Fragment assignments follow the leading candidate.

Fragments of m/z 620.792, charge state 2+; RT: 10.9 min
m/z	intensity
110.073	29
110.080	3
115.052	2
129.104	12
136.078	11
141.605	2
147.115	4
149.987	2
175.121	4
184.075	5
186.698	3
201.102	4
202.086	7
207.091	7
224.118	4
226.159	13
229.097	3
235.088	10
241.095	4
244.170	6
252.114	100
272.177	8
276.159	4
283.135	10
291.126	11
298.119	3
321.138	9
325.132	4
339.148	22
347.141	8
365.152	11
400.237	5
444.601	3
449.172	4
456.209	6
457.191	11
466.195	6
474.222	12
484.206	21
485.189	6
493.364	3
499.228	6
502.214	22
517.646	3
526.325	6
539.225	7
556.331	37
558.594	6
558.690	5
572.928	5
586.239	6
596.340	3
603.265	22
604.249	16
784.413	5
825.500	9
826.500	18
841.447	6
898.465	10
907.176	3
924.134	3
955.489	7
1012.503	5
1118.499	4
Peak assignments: 457.19: b8, 898.47: y10, 272.18: y2, 955.49: y11, 841.45: y9, 784.41: y8, 400.24: y3, 1012.50: y12, 175.12: y1, 325.13: b6-H2O, 201.10: a4, 229.10: b4, 115.05: b2
Best hit: GGGGGGGGGGGNVQPR
Estimated probability: 0.90
PTMs: none | Chemical formula: C47H77N21O19 | Intensity explained: 12% | Source protein: RNA-binding protein cabeza (caz, Q27294) | Protein's organism: Drosophila melanogaster | Observed mass: 1239.569 Da | Stretches of unproven order: G9-V13

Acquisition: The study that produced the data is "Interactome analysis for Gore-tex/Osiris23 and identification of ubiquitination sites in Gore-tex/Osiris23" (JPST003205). The sample derives from Drosophila melanogaster. The sample: strain: Schneider 2 (S2) cells; material: cultured cells; medium: Sf-900II serum-free medium. Proteins were subjected to digestion with trypsin.